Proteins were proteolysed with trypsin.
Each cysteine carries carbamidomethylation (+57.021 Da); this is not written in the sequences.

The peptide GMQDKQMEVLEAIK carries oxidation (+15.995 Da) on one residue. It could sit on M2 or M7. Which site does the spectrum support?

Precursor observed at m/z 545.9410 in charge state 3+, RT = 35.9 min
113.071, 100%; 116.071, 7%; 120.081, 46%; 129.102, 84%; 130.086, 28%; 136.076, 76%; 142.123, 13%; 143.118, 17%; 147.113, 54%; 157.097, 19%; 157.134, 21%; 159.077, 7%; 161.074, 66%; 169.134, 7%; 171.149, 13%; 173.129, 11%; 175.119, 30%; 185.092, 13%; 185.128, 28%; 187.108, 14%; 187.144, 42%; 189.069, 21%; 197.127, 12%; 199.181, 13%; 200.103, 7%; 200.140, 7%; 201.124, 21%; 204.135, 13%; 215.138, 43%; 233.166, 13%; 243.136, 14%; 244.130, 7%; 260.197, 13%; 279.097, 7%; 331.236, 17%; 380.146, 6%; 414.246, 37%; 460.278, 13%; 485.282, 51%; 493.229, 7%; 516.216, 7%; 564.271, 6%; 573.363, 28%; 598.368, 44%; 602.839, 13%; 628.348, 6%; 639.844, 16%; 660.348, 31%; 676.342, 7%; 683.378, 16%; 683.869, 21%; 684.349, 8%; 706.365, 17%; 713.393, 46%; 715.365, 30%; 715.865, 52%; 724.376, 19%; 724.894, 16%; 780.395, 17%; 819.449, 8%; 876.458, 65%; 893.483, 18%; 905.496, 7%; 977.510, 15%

The position is M7, as in GMQDKQM[Oxidation]EVLEAIK. Agreement with b2 at 189.069, y11^2+ at 660.348 and y12^2+ at 724.376 is found for M7 but not for M2.

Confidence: confident, 99%
What each peak is:
* 129.102 = y1-H2O
* 161.074 = a2
* 147.113 = y1
* 715.865 = y12-NH3^2+
* 660.348 = y11^2+
* 715.365 = y12-H2O^2+
* 573.363 = y5
* 130.086 = y1-NH3
* 189.069 = b2
* 724.376 = y12^2+
* 331.236 = y3
* 460.278 = y4
* 260.197 = y2
* 602.839 = y10^2+
* 628.348 = y11-CH4SO^2+